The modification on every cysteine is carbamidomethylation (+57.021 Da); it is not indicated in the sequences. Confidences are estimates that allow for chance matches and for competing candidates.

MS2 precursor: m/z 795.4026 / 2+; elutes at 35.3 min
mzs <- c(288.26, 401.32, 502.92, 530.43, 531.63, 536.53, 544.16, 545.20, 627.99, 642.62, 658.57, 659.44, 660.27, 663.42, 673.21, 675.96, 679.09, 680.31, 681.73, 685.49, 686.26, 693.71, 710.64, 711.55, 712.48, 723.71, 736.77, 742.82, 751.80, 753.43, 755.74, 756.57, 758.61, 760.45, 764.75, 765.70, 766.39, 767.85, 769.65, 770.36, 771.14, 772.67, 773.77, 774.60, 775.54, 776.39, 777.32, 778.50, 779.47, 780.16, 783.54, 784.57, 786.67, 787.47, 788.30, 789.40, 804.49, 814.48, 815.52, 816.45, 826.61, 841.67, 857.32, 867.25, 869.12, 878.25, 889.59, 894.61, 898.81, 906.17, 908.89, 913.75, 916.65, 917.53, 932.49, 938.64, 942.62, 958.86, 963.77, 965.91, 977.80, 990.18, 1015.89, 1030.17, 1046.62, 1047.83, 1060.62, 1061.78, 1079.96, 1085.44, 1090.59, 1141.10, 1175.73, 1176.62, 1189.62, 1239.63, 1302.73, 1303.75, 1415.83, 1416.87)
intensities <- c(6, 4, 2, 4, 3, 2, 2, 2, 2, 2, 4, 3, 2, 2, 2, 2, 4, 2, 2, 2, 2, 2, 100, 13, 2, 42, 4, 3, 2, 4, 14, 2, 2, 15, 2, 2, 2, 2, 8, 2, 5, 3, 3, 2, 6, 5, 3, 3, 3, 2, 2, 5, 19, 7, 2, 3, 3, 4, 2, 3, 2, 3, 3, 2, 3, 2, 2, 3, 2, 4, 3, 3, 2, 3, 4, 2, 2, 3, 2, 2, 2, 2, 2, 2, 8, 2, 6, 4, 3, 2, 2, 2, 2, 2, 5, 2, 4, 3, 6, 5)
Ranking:
  GLPFEEMQQEILR: 99%
Intensity explained: 37%
Cleavages seen: 9 of 12
Interpreted peaks: 288.26 is y2; 401.32 is y3; 530.43 is y4; 658.57 is y5; 710.64 is y11++; 769.65 is y6-NH3; 804.49 is b7; 917.53 is y7; 932.49 is b8; 1046.62 is y8; 1060.62 is b9; 1061.78 is b9 13C; 1189.62 is b10; 1302.73 is b11; 1303.75 is b11 13C; 1415.83 is b12; 1416.87 is b12 13C

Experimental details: Species sampled: Eubacterium limosum. Sample conditions: strain: ATCC 8486; genome: CP019962.1; material: cells; treatment: gamma-butyrobetaine as growth substrate; dose: 50 mM; medium: defined anaerobic low salt medium. The digestion used trypsin. Measured on Orbitrap Fusion. MS2 resolution: low (0.5 m/z tolerance).